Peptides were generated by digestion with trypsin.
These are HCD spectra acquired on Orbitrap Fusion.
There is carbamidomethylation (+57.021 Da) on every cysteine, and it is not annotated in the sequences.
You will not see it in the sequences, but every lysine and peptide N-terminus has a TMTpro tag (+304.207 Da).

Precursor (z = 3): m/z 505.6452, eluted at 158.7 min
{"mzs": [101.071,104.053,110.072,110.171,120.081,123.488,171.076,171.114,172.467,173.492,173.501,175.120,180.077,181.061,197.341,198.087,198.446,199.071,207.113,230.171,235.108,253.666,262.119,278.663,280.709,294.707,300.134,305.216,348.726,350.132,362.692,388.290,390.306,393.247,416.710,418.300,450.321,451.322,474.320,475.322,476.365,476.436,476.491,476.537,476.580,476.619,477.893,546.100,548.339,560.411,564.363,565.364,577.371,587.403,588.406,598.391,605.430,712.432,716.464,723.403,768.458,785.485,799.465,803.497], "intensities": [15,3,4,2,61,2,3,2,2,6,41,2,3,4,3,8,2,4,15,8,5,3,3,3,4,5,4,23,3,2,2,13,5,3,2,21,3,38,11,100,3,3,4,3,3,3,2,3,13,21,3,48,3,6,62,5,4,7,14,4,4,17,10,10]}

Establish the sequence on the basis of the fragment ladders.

The precursor, m/z 505.6452 with charge state 3+, has neutral mass 1513.914 Da.

y series from the C-terminal end, starting value H2O + H+ (19.018):
y1 451.322: +432.304 = K(+304.21)
y2 565.364: +114.042 = N
y3 712.432: +147.068 = F
y4 799.465: +87.033 = S
Remaining mass between the last y ion and MH+: 715.46 = unidentified residues

Reading from the N-terminal end, the b series starts at a proton (1.007):
b1 418.300: +417.293 = L/I with the terminal +304.21
b2 475.322: +57.022 = G
b3 588.406: +113.084 = L/I
b4 716.464: +128.058 = Q
b5 803.497: +87.033 = S
Beyond the last b ion, up to the whole peptide (MH+, less water): 693.41 = unidentified residues

Assigned peptide LGIQSFNK, theoretical mass 1513.911 Da. These steps cannot tell L from I.

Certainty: 99%
Annotation:
101.071 Q immonium
120.081 F immonium
171.114 int. GI
207.113 int. SF-CO
235.108 int. SF
262.119 int. FN
305.216 intact tag
390.306 a1
418.300 b1
451.322 y1
475.322 b2
548.339 y2-NH3
560.411 a3
565.364 y2
588.406 b3
712.432 y3
716.464 b4
785.485 b5-H2O
799.465 y4
803.497 b5